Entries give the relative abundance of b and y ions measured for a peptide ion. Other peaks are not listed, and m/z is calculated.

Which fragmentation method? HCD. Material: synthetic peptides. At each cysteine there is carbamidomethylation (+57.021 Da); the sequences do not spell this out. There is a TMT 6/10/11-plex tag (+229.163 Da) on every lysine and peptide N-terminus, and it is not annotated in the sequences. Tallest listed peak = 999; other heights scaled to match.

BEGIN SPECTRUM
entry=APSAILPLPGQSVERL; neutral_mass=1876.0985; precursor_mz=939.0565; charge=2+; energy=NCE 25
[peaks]
288.203,"110" = y2+
301.207,"999" = b1+
398.260,"20" = b2+
485.292,"40" = b3+
556.329,"130" = b4+
603.346,"10" = y5+
669.413,"250" = b5+
782.497,"440" = b6+
788.426,"10" = y7+
788.956,"150" = y15++
873.509,"100" = b15++
879.550,"10" = b7+
885.479,"140" = y8+
992.634,"150" = b8+
1095.616,"340" = y10+
1208.700,"100" = y11+
1321.784,"40" = y12+
1392.821,"10" = y13+
1576.906,"170" = y15+
END SPECTRUM

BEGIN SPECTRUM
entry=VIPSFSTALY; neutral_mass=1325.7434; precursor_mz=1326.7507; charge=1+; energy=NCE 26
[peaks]
329.239,"240" = b1+
442.323,"999" = b2+
539.375,"30" = b3+
626.407,"120" = b4+
773.476,"260" = b5+
860.508,"230" = b6+
885.435,"490" = y8+
961.556,"290" = b7+
998.519,"220" = y9+
1032.593,"679" = b8+
1145.677,"969" = b9+
END SPECTRUM

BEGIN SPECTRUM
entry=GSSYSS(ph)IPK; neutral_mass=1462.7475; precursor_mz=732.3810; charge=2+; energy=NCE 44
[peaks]
287.192,"150" = b1+
374.224,"170" = b2+
376.276,"240" = y1+
461.256,"330" = b3+
473.328,"999" = y2+
586.413,"40" = y3+
624.319,"230" = b4+
711.351,"110" = b5+
END SPECTRUM

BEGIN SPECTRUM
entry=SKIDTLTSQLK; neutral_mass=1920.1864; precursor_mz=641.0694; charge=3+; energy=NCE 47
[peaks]
317.202,"90" = b1+
337.734,"110" = b2++
376.276,"440" = y1+
394.276,"50" = b3++
451.789,"999" = b4++
489.360,"230" = y2+
502.313,"200" = b5++
558.855,"70" = b6++
609.379,"40" = b7++
617.418,"60" = y3+
652.895,"20" = b8++
674.460,"50" = b2+
704.450,"100" = y4+
787.544,"10" = b3+
805.498,"70" = y5+
902.571,"90" = b4+
918.582,"10" = y6+
1003.619,"30" = b5+
1019.630,"20" = y7+
1116.703,"20" = b6+
END SPECTRUM

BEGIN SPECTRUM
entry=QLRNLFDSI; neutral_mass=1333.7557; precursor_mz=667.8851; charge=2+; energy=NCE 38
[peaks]
132.102,"50" = y1+
219.134,"110" = y2+
334.161,"10" = y3+
358.229,"100" = b1+
371.232,"100" = b4++
427.774,"60" = b5++
471.313,"60" = b2+
501.308,"100" = b6++
558.822,"999" = b7++
594.313,"10" = y5+
602.338,"130" = b8++
627.414,"20" = b3+
741.457,"10" = b4+
854.541,"20" = b5+
864.457,"30" = y7+
977.541,"30" = y8+
1001.609,"10" = b6+
1116.636,"30" = b7+
END SPECTRUM

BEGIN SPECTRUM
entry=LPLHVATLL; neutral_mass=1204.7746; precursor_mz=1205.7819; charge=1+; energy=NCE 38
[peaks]
343.254,"999" = b1+
440.307,"270" = b2+
553.391,"579" = b3+
653.398,"40" = y6+
690.450,"789" = b4+
789.518,"270" = b5+
860.556,"140" = b6+
863.535,"30" = y8+
961.603,"50" = b7+
1074.687,"20" = b8+
END SPECTRUM

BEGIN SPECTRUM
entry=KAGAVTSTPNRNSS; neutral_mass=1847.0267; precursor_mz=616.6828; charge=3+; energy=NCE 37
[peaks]
193.082,"70" = y2+
294.218,"110" = b1++
329.736,"100" = b2++
358.247,"270" = b3++
393.766,"999" = b4++
443.300,"609" = b5++
493.824,"500" = b6++
537.340,"490" = b7++
587.863,"549" = b8++
674.322,"490" = y6+
693.411,"160" = b10++
775.369,"220" = y7+
786.524,"110" = b4+
862.401,"320" = y8+
963.449,"490" = y9+
1062.517,"160" = y10+
1133.555,"110" = y11+
1190.576,"140" = y12+
1261.613,"150" = y13+
END SPECTRUM